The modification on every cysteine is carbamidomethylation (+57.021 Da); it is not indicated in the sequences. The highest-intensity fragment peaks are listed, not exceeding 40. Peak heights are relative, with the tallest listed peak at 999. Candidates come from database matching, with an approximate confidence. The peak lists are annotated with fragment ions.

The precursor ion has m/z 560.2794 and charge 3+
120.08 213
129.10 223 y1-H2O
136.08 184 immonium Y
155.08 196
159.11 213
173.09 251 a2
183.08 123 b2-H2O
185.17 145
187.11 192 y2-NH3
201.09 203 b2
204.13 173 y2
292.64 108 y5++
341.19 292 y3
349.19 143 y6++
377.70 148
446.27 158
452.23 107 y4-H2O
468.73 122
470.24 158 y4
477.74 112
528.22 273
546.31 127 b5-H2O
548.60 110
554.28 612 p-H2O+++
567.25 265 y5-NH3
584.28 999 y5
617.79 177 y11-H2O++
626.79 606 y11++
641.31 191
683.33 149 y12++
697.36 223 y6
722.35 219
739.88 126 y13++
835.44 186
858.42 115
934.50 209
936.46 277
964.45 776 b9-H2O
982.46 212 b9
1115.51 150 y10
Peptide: EALLHTD[-18.0106]GYINEHGK
Confidence: 0.60
Other candidates: EALLHT[-18.0106]DGYINEHGK, 0.25; anything else, 0.15
Taxon: Saccharomyces cerevisiae | Observed mass: 1677.816 Da

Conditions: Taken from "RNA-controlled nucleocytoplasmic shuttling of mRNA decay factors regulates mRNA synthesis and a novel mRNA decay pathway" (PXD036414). The sample material stems from Saccharomyces cerevisiae. Sample conditions: treatment: anti-FLAG pull-down (bait Xrn1-FLAG); extract: SDS-PAGE in-gel tryptic digest. Protease for the digest: trypsin. Instrument and fragmentation method: Q Exactive, HCD.